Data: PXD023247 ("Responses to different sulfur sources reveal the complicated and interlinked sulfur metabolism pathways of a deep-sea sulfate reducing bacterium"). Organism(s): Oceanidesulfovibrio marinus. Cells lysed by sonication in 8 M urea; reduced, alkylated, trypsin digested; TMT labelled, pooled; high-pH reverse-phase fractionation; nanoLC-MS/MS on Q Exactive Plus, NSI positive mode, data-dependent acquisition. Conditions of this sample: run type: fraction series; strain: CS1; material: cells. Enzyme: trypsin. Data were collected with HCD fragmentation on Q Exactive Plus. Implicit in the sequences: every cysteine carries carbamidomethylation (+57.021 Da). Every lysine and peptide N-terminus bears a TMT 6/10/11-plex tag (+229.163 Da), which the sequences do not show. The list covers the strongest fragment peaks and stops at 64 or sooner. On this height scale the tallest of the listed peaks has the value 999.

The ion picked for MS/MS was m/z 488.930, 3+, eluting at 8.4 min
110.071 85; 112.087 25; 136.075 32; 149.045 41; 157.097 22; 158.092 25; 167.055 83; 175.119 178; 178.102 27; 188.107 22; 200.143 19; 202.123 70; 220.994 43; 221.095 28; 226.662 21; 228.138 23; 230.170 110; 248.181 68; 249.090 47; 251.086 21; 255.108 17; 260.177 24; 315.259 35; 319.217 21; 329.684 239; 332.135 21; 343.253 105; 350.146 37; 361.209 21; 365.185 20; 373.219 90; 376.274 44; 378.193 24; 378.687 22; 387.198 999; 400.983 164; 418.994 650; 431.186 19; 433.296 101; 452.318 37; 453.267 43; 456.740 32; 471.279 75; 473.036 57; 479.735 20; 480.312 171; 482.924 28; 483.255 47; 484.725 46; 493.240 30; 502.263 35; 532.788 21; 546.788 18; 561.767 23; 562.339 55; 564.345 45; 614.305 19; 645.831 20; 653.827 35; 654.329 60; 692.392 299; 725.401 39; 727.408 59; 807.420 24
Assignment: LHPDDREPTR [secure]
Mods: only the fixed ones | Chemical formula: C59[13C]4H102N19[15N]O20 | Theoretical neutral mass: 1463.7684 Da | Explained intensity: 55% | Bonds covered: 7 of 9 | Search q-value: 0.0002 | Precursor neutral mass: 1463.768 Da | Stretches of unproven order: P3-D4, P8-T9
Peak identities:
110.071 85 imm(H); 112.087 25 imm(R-NH3); 136.075 32 n/a; 149.045 41 n/a; 157.097 22 n/a; 158.092 25 y1-NH3+; 167.055 83 n/a; 175.119 178 y1+; 178.102 27 n/a; 188.107 22 n/a; 200.143 19 n/a; 202.123 70 n/a; 220.994 43 n/a; 221.095 28 n/a; 226.662 21 n/a; 228.138 23 n/a; 230.170 110 tag ion; 248.181 68 n/a; 249.090 47 n/a; 251.086 21 n/a; 255.108 17 n/a; 260.177 24 n/a; 315.259 35 a1+; 319.217 21 n/a; 329.684 239 y5++; 332.135 21 n/a; 343.253 105 b1+; 350.146 37 int. HPD; 361.209 21 n/a; 365.185 20 n/a; 373.219 90 y3+; 376.274 44 n/a; 378.193 24 y6-H2O++; 378.687 22 y6-NH3++; 387.198 999 y6++; 400.983 164 n/a; 418.994 650 n/a; 431.186 19 n/a; 433.296 101 n/a; 452.318 37 a2+; 453.267 43 n/a; 456.740 32 n/a; 471.279 75 n/a; 473.036 57 n/a; 479.735 20 n/a; 480.312 171 b2+; 482.924 28 precursor-H2O+++; 483.255 47 precursor-NH3+++; 484.725 46 y8-NH3++; 493.240 30 y8++; 502.263 35 y4+; 532.788 21 n/a; 546.788 18 b7++; 561.767 23 y9++; 562.339 55 n/a; 564.345 45 n/a; 614.305 19 n/a; 645.831 20 b9++; 653.827 35 n/a; 654.329 60 n/a; 692.392 299 b4+; 725.401 39 n/a; 727.408 59 n/a; 807.420 24 b5+